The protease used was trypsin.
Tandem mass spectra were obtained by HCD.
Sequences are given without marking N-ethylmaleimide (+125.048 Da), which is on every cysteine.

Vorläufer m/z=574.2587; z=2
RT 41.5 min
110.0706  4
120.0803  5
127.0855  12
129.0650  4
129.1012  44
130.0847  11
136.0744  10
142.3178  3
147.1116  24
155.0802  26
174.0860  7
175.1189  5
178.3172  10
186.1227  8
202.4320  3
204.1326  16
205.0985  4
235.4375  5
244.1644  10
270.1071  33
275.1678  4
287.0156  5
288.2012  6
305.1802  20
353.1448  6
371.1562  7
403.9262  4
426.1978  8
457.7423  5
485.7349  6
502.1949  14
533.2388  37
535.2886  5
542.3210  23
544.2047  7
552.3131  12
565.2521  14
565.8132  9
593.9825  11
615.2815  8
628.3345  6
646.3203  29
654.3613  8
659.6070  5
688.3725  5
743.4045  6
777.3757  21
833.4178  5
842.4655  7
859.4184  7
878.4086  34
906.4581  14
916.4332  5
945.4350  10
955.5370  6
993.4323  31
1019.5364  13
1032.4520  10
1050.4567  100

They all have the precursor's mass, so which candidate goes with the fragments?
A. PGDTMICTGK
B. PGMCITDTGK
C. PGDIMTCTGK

A (PGDTMICTGK).

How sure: near certain, 99%
Matched peaks:
- 147.1116: y_1
- 204.1326: y_2
- 305.1802: y_3
- 533.2388: y_4
- 646.3203: y_5
- 878.4086: y_7
- 993.4323: y_8
- 1050.4567: y_9
- 155.0802: b_2
- 270.1071: b_3
- 371.1562: b_4
- 502.1949: b_5
- 615.2815: b_6
- 129.1012: y_1-H2O
- 130.0847: y_1-NH3
- 186.1227: y_2-H2O
- 1032.4520: y_9-H2O
- 353.1448: b_4-H2O
- 127.0855: a_2
- 565.2521: precursor-H2O++